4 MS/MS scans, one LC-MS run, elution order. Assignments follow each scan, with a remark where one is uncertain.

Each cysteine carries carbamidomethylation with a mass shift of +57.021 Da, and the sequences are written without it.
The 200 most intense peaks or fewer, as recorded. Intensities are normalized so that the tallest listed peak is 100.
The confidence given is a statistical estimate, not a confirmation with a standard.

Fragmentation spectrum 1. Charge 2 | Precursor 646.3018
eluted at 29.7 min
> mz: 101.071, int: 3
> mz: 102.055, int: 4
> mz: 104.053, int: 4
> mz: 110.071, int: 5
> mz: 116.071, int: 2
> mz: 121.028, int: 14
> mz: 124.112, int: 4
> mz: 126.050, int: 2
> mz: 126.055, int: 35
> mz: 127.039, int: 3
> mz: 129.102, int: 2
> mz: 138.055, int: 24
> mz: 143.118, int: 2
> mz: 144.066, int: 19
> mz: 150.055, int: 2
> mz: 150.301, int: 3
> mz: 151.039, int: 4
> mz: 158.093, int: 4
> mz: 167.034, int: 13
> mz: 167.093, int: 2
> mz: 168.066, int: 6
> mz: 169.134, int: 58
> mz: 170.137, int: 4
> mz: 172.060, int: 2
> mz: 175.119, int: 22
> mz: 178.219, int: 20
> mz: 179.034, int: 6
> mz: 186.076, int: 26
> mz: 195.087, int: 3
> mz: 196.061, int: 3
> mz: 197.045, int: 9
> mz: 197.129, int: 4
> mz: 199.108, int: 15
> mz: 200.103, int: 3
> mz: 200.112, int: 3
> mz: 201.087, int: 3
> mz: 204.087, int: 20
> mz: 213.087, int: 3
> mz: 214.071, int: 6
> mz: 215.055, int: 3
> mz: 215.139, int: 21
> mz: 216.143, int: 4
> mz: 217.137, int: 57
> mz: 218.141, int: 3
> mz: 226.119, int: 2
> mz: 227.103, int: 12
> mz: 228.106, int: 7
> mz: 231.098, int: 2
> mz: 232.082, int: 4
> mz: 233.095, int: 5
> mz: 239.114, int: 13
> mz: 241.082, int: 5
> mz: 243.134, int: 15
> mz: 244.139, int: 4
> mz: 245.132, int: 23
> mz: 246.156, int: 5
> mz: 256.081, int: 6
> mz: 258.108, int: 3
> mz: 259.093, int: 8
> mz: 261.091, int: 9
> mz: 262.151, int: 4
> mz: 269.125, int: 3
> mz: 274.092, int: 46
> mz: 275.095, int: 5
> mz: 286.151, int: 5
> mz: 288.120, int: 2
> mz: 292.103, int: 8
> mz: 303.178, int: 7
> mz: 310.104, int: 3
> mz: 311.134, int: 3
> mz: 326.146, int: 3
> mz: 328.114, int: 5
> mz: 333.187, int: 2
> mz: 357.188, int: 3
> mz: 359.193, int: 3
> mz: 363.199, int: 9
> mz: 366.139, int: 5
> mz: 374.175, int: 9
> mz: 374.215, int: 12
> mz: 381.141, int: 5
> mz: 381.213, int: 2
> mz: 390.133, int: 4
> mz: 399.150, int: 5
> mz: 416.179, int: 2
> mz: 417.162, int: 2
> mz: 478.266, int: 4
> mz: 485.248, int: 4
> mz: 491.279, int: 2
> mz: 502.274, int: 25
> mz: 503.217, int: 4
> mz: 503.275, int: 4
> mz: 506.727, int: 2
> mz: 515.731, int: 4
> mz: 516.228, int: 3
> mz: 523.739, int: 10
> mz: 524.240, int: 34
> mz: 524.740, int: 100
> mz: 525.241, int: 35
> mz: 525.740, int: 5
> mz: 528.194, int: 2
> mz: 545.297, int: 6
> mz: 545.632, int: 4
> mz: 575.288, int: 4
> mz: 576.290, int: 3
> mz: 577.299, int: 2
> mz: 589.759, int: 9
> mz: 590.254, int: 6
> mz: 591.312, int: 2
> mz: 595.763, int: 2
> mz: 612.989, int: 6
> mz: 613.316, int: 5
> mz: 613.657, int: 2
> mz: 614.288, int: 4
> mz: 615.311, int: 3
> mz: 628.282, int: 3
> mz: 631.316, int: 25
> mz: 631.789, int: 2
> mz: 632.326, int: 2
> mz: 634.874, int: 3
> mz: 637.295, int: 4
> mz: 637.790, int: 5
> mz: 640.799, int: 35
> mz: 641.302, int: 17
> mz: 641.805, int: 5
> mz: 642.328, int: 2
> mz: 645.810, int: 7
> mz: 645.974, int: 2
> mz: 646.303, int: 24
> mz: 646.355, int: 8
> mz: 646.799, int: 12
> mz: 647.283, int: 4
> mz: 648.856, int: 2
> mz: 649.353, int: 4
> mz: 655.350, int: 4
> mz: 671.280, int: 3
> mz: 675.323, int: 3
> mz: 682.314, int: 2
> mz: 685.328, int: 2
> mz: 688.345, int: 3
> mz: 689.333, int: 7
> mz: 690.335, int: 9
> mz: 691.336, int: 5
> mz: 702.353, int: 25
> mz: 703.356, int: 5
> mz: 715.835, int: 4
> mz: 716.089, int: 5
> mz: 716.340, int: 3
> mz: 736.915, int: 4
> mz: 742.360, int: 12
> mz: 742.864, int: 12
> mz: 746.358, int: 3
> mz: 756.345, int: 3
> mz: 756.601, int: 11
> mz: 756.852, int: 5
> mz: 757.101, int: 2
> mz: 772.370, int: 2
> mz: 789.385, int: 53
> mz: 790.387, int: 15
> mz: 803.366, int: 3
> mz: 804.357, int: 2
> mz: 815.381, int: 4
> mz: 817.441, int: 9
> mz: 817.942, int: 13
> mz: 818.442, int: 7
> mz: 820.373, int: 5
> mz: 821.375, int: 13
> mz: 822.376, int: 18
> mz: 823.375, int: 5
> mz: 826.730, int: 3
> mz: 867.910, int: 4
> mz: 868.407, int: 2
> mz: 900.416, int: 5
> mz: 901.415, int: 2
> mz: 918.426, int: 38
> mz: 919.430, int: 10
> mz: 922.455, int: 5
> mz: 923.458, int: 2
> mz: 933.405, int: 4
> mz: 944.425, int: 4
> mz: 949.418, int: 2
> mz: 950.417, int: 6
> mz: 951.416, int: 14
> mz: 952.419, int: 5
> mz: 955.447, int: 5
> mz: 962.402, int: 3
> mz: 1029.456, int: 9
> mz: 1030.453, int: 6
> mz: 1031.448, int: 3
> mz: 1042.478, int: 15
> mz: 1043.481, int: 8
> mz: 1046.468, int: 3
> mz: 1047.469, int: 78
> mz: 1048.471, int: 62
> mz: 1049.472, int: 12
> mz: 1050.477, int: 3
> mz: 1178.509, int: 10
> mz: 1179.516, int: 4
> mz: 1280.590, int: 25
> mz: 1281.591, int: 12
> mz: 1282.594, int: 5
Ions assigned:
175.119 y1 +R
303.178 y2 +Q
374.215 y3 +A
502.274 y4 +Q
631.316 y5 +E
702.353 y6 +A
789.385 y7 +S
918.426 y8 +E
1047.469 y9 +E
524.240 y9^2+
1178.509 y10 +M
589.759 y10^2+
245.132 b2 +LM
374.175 b3 +E
503.217 b4 +E
158.093 y1-17
286.151 y2-17
357.188 y3-17
485.248 y4-17
614.288 y5-17
685.328 y6-17
900.416 y8-18
1029.456 y9-18
217.137 a2
637.295 p-18^2+
637.790 p-17^2+
646.303 p^2+
288.120 int(ESA)
390.133 int(MEE)
416.179 int(SAEQ)
417.162 int(EESA)
101.071 immonium Q
102.055 immonium E
104.053 immonium M
218.141 a2 isotope
503.275 y4 isotope
590.254 y10^2+ isotope
632.326 y5 isotope
646.799 p^2+ isotope
703.356 y6 isotope
790.387 y7 isotope
901.415 y8-18 isotope
919.430 y8 isotope
1030.453 y9-18 isotope
1031.448 y9-18 2nd isotope
1048.471 y9 isotope
1049.472 y9 2nd isotope
1050.477 y9 3rd isotope
1179.516 y10 isotope
Sequence: LMEESAEQAQR
Confidence: 99%
Precursor mass error: +1.3 ppm
Explained intensity: 36%
Backbone bonds with an ion: 10 of 10

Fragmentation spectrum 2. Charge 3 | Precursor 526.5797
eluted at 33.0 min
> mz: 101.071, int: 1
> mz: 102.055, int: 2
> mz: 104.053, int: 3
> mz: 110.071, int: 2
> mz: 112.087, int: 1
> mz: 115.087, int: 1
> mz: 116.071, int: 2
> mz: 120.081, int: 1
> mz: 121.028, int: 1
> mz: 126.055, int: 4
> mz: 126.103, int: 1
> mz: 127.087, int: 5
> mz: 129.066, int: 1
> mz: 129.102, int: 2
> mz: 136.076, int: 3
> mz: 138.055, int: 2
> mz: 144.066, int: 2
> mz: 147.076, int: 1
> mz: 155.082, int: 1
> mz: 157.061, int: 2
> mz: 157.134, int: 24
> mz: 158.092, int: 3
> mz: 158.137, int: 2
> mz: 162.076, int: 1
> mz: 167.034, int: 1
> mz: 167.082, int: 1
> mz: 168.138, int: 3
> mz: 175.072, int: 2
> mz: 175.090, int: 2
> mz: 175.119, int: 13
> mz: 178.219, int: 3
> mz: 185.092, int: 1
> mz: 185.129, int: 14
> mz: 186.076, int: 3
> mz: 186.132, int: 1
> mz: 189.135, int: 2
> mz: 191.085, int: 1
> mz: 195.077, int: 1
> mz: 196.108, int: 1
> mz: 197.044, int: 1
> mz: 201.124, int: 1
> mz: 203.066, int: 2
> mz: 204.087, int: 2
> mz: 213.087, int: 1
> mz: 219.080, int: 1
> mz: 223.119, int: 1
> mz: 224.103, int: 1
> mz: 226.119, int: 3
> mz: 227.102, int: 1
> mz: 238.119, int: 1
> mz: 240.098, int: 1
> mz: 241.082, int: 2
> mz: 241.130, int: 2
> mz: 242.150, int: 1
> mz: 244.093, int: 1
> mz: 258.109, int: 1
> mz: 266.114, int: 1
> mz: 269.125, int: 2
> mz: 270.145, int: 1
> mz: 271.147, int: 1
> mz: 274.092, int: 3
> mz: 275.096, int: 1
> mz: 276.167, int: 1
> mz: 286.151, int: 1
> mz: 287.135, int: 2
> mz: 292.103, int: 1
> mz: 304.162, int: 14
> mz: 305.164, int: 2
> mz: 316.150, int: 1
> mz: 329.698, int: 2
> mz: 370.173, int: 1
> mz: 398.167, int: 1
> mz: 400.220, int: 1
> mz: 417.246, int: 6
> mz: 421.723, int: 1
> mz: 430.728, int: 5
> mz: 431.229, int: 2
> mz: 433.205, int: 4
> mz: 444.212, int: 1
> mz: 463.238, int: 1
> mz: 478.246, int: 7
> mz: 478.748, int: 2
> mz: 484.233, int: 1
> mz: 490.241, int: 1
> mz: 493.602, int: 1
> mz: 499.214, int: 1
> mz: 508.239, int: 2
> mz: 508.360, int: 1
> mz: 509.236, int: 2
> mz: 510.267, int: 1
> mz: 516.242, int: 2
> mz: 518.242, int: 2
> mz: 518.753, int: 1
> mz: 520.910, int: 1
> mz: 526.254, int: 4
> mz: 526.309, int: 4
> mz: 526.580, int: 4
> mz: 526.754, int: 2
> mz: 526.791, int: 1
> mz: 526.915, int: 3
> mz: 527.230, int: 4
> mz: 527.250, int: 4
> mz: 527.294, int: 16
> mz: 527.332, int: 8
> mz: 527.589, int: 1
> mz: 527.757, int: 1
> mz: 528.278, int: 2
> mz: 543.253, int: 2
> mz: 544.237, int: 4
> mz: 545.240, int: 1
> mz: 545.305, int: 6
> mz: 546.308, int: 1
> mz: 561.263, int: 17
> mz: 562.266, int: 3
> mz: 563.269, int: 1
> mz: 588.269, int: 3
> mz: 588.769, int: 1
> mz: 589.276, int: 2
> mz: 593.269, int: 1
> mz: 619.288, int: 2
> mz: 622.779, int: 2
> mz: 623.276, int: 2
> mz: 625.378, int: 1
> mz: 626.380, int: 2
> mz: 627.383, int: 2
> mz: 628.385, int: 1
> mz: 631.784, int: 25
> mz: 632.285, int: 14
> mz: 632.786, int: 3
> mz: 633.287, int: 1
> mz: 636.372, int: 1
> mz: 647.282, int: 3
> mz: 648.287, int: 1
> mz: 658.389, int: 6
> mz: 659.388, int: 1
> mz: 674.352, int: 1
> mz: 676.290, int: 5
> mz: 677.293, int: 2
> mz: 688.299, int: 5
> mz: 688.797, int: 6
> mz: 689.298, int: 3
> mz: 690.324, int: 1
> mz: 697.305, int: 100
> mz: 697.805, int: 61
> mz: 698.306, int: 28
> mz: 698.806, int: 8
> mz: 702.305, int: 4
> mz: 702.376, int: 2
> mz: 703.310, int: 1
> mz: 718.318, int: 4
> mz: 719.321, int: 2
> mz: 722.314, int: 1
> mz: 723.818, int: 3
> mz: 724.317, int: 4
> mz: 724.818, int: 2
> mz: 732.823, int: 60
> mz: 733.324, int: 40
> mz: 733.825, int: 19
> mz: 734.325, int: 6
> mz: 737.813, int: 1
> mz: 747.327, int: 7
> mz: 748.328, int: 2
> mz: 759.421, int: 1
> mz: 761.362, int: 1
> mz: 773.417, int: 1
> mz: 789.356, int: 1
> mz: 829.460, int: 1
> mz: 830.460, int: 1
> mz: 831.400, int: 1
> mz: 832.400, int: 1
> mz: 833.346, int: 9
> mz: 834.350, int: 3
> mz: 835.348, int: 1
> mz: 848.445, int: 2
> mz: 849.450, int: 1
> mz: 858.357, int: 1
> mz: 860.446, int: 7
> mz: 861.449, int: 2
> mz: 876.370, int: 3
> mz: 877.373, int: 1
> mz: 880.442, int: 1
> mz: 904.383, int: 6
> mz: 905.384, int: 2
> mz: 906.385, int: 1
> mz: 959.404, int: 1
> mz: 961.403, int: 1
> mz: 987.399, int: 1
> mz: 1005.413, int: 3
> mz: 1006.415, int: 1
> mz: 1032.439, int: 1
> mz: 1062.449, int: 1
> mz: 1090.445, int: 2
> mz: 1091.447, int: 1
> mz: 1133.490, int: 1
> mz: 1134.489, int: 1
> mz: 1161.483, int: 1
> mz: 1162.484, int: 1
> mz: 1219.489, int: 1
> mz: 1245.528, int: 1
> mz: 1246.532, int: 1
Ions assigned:
175.119 y1 +R
304.162 y2 +E
417.246 y3 +L
545.305 y4 +Q
658.389 y5 +L
329.698 y5^2+
773.417 y6 +D
860.446 y7 +S
430.728 y7^2+
1161.483 b11
702.305 b13^2+ +LE
158.092 y1-17
286.151 y2-18
287.135 y2-17
400.220 y3-17
527.294 y4-18
528.278 y4-17
421.723 y7-18^2+
508.239 y9-17^2+
1133.490 a11
526.580 p^3+
789.356 p^2+
101.071 immonium Q
102.055 immonium E
110.071 immonium H
112.087 immonium R-17
136.076 immonium Y
305.164 y2 isotope
431.229 y7^2+ isotope
526.915 p^3+ isotope
527.250 p^3+ 2nd isotope
527.589 p^3+ 3rd isotope
546.308 y4 isotope
659.388 y5 isotope
861.449 y7 isotope
1134.489 a11 isotope
1162.484 b11 isotope
Sequence: TGSYHGDSDLQLER
Confidence: 85%
Precursor mass error: +3.5 ppm
Explained intensity: 15%
Backbone bonds with an ion: 7 of 13

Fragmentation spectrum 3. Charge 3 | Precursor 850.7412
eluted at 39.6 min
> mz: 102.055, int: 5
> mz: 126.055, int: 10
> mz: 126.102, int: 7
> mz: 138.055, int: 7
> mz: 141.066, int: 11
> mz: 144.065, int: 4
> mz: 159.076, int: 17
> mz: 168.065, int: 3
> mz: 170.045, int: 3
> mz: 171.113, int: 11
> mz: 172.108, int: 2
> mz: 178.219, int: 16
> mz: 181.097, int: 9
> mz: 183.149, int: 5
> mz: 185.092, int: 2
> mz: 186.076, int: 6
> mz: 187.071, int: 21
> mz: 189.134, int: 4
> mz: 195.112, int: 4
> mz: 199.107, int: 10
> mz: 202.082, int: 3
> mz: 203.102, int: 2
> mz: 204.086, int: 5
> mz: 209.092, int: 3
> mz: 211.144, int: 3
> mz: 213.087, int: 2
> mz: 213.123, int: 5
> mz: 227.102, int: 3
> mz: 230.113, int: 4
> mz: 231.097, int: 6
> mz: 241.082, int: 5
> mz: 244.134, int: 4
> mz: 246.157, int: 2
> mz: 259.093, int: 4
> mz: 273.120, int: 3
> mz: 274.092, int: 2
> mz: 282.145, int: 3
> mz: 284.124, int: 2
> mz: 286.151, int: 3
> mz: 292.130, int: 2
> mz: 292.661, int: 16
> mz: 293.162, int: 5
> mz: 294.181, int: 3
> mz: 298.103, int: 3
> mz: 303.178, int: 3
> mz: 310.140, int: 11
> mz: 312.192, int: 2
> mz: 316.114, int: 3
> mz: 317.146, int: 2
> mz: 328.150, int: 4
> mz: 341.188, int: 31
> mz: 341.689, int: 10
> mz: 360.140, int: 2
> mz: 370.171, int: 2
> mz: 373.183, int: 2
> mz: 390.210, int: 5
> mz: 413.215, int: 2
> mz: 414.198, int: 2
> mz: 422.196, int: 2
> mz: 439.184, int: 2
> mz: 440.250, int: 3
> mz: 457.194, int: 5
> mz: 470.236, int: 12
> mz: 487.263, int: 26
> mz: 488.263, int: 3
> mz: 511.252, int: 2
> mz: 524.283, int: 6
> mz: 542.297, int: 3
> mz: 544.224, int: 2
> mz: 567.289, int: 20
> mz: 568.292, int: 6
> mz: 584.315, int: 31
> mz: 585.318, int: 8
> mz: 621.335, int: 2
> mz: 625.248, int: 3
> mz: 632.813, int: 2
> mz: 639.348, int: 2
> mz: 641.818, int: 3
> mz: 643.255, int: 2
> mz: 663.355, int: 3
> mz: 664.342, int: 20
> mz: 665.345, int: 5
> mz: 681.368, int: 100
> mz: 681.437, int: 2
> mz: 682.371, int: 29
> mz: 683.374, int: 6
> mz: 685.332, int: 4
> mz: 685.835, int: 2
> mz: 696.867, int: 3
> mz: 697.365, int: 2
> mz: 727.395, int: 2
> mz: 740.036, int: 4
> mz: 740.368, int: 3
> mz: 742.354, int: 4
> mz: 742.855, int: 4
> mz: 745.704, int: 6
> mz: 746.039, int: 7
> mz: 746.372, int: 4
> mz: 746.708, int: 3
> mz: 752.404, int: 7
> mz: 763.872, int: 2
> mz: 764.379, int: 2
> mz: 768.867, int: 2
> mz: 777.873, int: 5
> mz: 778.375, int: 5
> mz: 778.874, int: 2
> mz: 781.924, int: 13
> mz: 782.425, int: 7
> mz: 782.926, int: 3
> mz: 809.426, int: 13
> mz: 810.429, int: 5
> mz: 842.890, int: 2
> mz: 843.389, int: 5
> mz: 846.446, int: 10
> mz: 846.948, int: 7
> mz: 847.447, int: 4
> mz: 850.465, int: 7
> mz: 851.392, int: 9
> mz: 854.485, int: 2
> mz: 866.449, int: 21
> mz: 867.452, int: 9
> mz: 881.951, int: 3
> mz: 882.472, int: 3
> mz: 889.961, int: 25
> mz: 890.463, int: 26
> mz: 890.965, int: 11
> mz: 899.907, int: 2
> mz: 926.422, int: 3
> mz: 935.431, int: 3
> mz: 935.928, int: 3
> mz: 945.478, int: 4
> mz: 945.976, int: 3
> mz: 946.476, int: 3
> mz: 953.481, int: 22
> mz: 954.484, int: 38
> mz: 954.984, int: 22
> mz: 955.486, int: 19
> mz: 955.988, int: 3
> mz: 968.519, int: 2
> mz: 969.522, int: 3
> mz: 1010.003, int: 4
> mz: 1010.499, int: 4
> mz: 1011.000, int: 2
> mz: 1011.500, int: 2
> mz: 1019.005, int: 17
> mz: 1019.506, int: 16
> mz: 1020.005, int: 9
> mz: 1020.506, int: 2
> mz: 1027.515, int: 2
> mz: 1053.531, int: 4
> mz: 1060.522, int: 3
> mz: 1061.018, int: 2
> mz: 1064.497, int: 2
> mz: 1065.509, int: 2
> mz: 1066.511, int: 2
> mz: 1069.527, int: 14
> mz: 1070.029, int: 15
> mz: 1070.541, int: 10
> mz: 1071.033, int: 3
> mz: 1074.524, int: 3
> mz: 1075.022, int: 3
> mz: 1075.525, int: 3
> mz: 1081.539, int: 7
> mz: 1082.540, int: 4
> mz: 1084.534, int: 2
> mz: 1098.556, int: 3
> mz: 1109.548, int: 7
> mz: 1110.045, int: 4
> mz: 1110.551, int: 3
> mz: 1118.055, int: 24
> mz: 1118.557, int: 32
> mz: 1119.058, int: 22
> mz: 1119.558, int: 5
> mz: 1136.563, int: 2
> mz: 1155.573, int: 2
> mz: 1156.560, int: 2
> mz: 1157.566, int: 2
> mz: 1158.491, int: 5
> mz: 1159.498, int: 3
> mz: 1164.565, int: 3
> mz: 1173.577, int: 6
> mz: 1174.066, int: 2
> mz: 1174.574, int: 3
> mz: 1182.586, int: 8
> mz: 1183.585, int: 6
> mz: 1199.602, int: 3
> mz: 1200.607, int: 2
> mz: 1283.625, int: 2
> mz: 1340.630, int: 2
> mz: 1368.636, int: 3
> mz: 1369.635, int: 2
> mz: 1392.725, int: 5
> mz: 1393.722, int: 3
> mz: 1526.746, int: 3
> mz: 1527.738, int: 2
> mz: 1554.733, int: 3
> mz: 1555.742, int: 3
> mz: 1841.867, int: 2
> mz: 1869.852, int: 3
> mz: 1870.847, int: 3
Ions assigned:
246.157 y2 +AR
172.108 y3^2+ +P
969.522 y9
1066.511 y10 +P
1053.531 y22^2+
1118.055 y23^2+ +E
745.704 y23^3+
187.071 b2 +AD
1182.586 b13
742.354 b16^2+ +ETA
1869.852 b20
935.431 b20^2+
1060.522 b22^2+ +YS
413.215 y4-17
764.379 y7-17
866.449 y17-17^2+
1109.548 y23-17^2+
1173.577 y24-17^2+
1164.565 b13-18
926.422 b20-18^2+
159.076 a2
102.055 immonium E
742.855 b16^2+ isotope
746.039 y23^3+ isotope
746.372 y23^3+ 2nd isotope
746.708 y23^3+ 3rd isotope
935.928 b20^2+ isotope
1061.018 b22^2+ isotope
1110.045 y23-17^2+ isotope
1110.551 y23-17^2+ 2nd isotope
1118.557 y23^2+ isotope
1119.058 y23^2+ 2nd isotope
1119.558 y23^2+ 3rd isotope
1174.066 y24-17^2+ isotope
1174.574 y24-17^2+ 2nd isotope
1183.585 b13 isotope
1870.847 b20 isotope
Sequence: ADKEAGGGDAGPRETAPTSTYSSPAR at M+1
Confidence: 60%

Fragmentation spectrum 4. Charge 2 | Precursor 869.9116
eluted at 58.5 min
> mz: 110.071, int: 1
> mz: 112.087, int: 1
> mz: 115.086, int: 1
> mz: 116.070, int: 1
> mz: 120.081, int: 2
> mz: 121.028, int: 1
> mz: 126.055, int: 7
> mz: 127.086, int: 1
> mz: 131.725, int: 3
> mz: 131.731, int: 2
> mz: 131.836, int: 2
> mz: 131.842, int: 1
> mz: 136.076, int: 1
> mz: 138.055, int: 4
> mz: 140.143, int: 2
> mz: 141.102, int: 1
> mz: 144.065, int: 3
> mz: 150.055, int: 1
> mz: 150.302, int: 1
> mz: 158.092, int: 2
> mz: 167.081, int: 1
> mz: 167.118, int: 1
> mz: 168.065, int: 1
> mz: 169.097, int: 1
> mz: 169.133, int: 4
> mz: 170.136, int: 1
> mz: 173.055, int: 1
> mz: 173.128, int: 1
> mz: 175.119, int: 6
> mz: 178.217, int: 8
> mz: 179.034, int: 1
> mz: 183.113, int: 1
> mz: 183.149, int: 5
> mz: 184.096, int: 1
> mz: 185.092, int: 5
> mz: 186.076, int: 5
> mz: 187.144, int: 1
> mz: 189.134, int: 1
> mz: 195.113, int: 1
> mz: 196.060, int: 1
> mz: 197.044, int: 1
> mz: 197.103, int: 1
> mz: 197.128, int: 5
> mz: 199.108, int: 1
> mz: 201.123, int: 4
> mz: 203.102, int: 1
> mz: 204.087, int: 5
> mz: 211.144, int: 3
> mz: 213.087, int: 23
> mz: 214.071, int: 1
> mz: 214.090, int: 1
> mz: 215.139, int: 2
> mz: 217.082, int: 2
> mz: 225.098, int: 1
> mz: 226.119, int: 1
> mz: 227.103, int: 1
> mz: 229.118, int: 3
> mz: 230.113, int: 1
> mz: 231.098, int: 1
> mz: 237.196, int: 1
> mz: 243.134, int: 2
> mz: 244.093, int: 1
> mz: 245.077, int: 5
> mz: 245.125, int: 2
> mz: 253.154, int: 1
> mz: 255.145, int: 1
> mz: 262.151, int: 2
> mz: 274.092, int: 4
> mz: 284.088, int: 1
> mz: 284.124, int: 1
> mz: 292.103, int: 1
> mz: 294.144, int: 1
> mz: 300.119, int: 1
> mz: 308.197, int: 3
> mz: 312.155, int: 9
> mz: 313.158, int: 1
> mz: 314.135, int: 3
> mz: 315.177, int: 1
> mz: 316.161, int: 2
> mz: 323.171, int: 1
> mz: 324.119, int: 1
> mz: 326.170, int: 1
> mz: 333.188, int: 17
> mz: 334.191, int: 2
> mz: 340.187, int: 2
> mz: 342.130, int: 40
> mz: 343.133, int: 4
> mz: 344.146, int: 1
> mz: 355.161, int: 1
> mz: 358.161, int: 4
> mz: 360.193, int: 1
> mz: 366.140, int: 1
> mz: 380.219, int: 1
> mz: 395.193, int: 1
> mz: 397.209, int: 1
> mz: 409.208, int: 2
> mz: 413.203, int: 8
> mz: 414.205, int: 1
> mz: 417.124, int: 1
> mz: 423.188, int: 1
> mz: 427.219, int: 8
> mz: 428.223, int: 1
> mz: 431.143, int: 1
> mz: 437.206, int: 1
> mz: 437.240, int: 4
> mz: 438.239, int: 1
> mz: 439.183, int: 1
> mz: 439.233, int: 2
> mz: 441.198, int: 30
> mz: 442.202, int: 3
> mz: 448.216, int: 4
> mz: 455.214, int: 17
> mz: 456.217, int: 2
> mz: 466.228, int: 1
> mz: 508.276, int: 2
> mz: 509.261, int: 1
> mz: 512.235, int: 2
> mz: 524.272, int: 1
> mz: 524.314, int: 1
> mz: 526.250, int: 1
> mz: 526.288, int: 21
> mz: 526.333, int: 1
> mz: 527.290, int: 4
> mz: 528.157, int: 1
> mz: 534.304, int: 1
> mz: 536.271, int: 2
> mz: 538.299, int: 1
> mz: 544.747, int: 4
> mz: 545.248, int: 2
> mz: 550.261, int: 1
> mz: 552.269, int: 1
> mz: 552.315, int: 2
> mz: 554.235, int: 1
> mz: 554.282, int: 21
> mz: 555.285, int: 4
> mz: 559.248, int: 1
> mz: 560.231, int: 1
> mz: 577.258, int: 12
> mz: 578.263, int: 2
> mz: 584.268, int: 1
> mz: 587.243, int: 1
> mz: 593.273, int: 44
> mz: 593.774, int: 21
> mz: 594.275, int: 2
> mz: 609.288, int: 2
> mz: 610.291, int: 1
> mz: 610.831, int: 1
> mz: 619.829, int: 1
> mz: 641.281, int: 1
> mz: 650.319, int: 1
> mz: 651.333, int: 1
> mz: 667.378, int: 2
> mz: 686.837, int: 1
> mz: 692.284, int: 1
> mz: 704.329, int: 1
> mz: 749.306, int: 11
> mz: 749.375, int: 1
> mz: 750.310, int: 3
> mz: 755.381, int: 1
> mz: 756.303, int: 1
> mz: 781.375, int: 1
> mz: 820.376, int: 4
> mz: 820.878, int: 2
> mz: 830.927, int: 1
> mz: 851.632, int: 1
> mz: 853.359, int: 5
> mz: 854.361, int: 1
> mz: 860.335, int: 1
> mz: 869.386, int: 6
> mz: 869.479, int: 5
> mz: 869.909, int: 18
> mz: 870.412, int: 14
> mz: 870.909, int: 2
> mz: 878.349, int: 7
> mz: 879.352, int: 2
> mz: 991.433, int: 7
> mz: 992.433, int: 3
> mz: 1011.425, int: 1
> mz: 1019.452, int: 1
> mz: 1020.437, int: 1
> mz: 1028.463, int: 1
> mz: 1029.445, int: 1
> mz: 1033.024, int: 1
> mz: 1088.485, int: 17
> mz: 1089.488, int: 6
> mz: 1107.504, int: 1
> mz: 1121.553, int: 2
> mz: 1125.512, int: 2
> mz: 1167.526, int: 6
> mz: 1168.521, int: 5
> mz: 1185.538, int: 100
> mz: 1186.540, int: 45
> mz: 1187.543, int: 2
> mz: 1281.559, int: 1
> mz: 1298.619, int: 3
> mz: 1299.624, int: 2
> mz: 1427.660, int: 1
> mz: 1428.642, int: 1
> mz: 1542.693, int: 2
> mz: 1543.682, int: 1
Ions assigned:
175.119 y1 +R
262.151 y2 +S
333.188 y3 +A
448.216 y4 +D
577.258 y5 +E
692.284 y6 +D
749.306 y7 +G
878.349 y8 +E
991.433 y9 +L
1088.485 y10 +P
544.747 y10^2+
1185.538 y11 +P
593.273 y11^2+
1298.619 y12 +I
1427.660 y13 +E
1542.693 y14 +D
820.376 y15^2+ +P
197.128 b2 +VP
312.155 b3 +D
441.198 b4 +E
554.282 b5 +I
651.333 b6 +P
158.092 y1-17
245.125 y2-17
315.177 y3-18
316.161 y3-17
559.248 y5-18
560.231 y5-17
860.335 y8-18
1167.526 y11-18
584.268 y11-18^2+
294.144 b3-18
423.188 b4-18
536.271 b5-18
169.133 a2
413.203 a4
526.288 a5
869.909 p^2+
167.118 int(PP-28)
173.055 int(GD)
183.149 int(IP-28)
185.092 int(PD-28)
195.113 int(PP)
211.144 int(IP)
213.087 int(PD)
215.139 int(EI-28)
217.082 int(DE-28)
243.134 int(EI)
245.077 int(DE)
308.197 int(IPP)
324.119 int(PDE-18)
340.187 int(EIP)
342.130 int(PDE)
358.161 int(DEI)
397.209 int(PLEG)
417.124 int(GDED)
431.143 int(EGDE)
437.240 int(EIPP)
455.214 int(PDEI)
512.235 int(PLEGD)
552.269 int(PDEIP)
609.288 int(PPLEGD)
641.281 int(PLEGDE)
112.087 immonium R-17
170.136 a2 isotope
214.090 int(PD) isotope
313.158 b3 isotope
334.191 y3 isotope
343.133 int(PDE) isotope
414.205 a4 isotope
438.239 int(EIPP) isotope
442.202 b4 isotope
456.217 int(PDEI) isotope
527.290 a5 isotope
545.248 y10^2+ isotope
555.285 b5 isotope
578.263 y5 isotope
593.774 y11^2+ isotope
594.275 y11^2+ 2nd isotope
610.291 int(PPLEGD) isotope
750.310 y7 isotope
820.878 y15^2+ isotope
870.412 p^2+ isotope
870.909 p^2+ 2nd isotope
879.352 y8 isotope
992.433 y9 isotope
1089.488 y10 isotope
1168.521 y11-18 isotope
1186.540 y11 isotope
1187.543 y11 2nd isotope
1299.624 y12 isotope
1428.642 y13 isotope
1543.682 y14 isotope
Sequence: VPDEIPPLEGDEDASR
Confidence: 99%
Precursor mass error: +1.7 ppm
Explained intensity: 80%
Backbone bonds with an ion: 15 of 15

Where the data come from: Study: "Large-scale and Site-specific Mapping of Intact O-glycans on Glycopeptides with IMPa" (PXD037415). The study's record names Homo sapiens and Mus musculus. Method development study using the O-glycoprotease IMPa with solid-phase glycopeptide capture and EThcD fragmentation for site-specific intact O-glycoproteomics. The approach was tested in wild-type and SimpleCell HEK293 cells and applied to mouse brain, with single-shot runs, runs with increased peptide load and runs with a modified MS1 scan range. Lysis, reduction/alkylation, trypsin digestion, lysine guanidination; glycopeptide enrichment (RAX or VVA), conjugation to AminoLink resin, IMPa release; nanoLC on UltiMate 3000 with Orbitrap Fusion Lumos, HCD-pd-EThcD or HCD MS2. The enzyme used for digestion was trypsin. The fragmentation method was HCD, and the measurements were made on Orbitrap Fusion Lumos.